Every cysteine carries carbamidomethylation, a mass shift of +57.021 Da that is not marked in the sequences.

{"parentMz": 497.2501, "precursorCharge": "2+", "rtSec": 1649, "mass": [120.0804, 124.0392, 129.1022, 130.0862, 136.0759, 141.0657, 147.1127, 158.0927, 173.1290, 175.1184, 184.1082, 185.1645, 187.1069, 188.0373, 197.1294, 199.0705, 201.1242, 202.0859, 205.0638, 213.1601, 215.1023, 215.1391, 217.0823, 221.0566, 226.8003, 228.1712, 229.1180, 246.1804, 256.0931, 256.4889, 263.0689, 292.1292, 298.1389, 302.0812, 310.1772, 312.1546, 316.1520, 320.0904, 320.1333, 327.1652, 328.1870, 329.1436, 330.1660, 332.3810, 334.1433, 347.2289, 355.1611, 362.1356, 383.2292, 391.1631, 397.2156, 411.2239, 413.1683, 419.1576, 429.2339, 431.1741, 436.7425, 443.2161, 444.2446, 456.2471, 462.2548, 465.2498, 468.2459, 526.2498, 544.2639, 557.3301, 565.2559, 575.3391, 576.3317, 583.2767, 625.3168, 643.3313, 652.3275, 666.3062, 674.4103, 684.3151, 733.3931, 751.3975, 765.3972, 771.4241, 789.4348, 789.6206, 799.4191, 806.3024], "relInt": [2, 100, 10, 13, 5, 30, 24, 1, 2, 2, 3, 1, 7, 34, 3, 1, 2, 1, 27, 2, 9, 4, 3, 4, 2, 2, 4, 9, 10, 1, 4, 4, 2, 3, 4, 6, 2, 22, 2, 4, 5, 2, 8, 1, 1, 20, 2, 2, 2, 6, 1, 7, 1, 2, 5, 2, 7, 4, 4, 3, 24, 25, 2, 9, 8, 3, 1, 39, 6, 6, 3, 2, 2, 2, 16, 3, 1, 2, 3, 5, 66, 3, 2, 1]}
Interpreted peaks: 129.10 [y1-H2O], 130.09 [y1-NH3], 141.07 [b2-CH4SO], 147.11 [y1], 173.13 [internal-TV-CO], 185.16 [internal-VI-CO], 187.11 [internal-DV-CO], 199.07 [internal-DT-H2O], 201.12 [internal-TV], 205.06 [b2], 213.16 [internal-VI], 215.10 [internal-DV], 217.08 [internal-DT], 228.17 [y2-H2O], 229.12 [internal-ID], 246.18 [y2], 256.09 [b3-CH4SO], 263.07 [internal-M[Oxidation]D], 298.14 [internal-DTV-H2O], 302.08 [b3-H2O], 312.15 [internal-IDT-H2O], 316.15 [internal-DTV], 320.09 [b3], 328.19 [internal-DVI], 330.17 [internal-IDT], 347.23 [y3], 355.16 [b4-CH4SO], 362.14 [internal-M[Oxidation]DV], 391.16 [a4], 419.16 [b4], 429.23 [internal-VIDT], 443.22 [internal-DVID], 444.24 [y4-H2O], 462.25 [y4], 465.25 [p-CH4SO++], 468.25 [b5-CH4SO], 557.33 [y5-H2O], 575.34 [y5], 674.41 [y6], 684.32 [b7-CH4SO], 771.42 [y7-H2O], 789.43 [y7]
Peptide matches:
1. GM[Oxidation]DVIDTVK [0.99]
PTMs: oxidation on M2
Chemical formula: C41H72N10O16S
Error: +0.8 ppm
Share of listed intensity explained: 63%
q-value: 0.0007
Protein: Peroxidase (OLEA9_A024386, A0A8S0U4X4)
Position in protein: 108-116
Taxon: Olea europaea
Neutral mass: 992.486 Da

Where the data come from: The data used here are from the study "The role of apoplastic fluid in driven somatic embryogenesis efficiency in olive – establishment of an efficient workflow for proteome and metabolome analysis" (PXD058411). The sample comes from Olea europaea subsp. europaea. Experimental condition: strain: cultivar Galega vulgar, embryogenic line; material: conditioned culture medium (secretome). Protein cleavage by trypsin. The mass spectrometer used for acquisition was Orbitrap Exploris 240.